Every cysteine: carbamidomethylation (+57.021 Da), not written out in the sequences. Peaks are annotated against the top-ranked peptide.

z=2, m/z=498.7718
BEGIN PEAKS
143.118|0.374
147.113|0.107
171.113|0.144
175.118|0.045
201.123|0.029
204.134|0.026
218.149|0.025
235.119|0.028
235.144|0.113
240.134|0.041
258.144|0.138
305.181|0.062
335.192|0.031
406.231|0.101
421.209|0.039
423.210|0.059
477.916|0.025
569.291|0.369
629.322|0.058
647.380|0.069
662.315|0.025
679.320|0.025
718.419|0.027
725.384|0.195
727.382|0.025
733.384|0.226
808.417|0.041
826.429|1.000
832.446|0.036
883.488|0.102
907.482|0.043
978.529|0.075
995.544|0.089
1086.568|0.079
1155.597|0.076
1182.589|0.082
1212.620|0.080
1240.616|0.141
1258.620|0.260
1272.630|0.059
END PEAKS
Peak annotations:
a2: 143.12
y1: 147.11
b2: 171.11
y2-17: 201.12
y2: 218.15
int. TK[+27.9949]-18: 240.13
int. TK[+27.9949]: 258.14
y3: 305.18
y4: 406.23
int. TK[+27.9949]Y: 421.21
y5: 569.29
y6: 725.38
y7-18: 808.42
y7: 826.43
y8-18: 907.48
Sequence: AVTK[+27.9949]YTSAK (90%)
Modified residues: formylation on K4
Chemical formula: C44H73N11O15
Mass error: +0.3 ppm
Backbone bonds with an ion: 7 of 8
Order not shown by the fragments: A1-V2

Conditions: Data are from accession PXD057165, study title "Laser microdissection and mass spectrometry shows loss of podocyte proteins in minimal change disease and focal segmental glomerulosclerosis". Organism: Homo sapiens. Conditions of this sample: material: kidney glomeruli (laser-microdissected, FFPE biopsy); clinical group: membranous nephropathy. Digestion protease: trypsin. The experiment used Q Exactive as its mass spectrometer.